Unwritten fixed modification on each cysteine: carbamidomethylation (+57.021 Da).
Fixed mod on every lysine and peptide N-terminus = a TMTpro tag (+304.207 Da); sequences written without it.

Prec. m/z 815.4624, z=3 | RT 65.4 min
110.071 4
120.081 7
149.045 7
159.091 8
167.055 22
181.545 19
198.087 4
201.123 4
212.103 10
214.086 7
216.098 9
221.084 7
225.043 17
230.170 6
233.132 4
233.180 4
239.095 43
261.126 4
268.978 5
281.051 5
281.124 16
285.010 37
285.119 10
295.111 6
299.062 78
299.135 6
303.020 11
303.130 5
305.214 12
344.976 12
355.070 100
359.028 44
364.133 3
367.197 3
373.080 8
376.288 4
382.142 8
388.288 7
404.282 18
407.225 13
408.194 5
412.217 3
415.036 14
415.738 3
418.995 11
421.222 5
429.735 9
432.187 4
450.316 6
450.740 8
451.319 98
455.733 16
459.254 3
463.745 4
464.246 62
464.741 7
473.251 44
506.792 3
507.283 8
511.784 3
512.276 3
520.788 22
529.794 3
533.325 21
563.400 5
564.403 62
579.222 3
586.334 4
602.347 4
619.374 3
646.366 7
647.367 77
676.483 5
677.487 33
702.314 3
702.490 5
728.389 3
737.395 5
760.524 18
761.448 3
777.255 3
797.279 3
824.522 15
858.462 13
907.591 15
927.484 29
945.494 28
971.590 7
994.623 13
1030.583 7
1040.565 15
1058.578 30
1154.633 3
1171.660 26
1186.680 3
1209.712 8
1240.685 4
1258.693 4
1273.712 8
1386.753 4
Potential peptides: {"VENPNSLISQSFM(ox)LLK": "firm"}
Modified residues: oxidation on M13 | Molecular formula: C97[13C]14H184N22[15N]4O32S | Share of listed intensity explained: 45% | Bonds covered: 14 of 15 | Source protein: Ankyrin-3 (Ank3, G5E8K5) | Protein positions: 1512-1527 | Taxon: Mus musculus | Neutral mass: 2443.365 Da
What each peak is: {"120.081": "Imm-F", "281.124": "internal PNS-18", "285.119": "internal SQS-18", "299.135": "internal PNS", "303.130": "internal SQS", "305.214": "tag ion", "364.133": "internal SFM(ox)-18", "376.288": "a1", "382.142": "internal SFM(ox)", "404.282": "b1", "408.194": "internal FM(ox)L", "412.217": "internal PNSL", "451.319": "y1", "533.325": "b2", "564.403": "y2", "619.374": "a3", "647.367": "b3", "677.487": "y3", "760.524": "y4-64", "824.522": "y4", "858.462": "b5", "907.591": "y5-64", "927.484": "b6-18", "945.494": "b6", "971.590": "y5", "994.623": "y6-64", "1030.583": "a7", "1040.565": "b7-18", "1058.578": "b7", "1154.633": "b8-17", "1171.660": "b8", "1186.680": "y7", "1209.712": "y8-64", "1240.685": "b9-18", "1258.693": "b9", "1273.712": "y8", "1386.753": "b10"}

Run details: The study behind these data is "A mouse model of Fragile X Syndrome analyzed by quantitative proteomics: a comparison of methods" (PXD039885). The sample derives from Mus musculus. Conditions of this sample: material: cerebellum; tmt mix: wild type and Fmr1 knockout. Proteins were proteolysed with trypsin. The instrument was Orbitrap Eclipse, and the fragmentation method was HCD.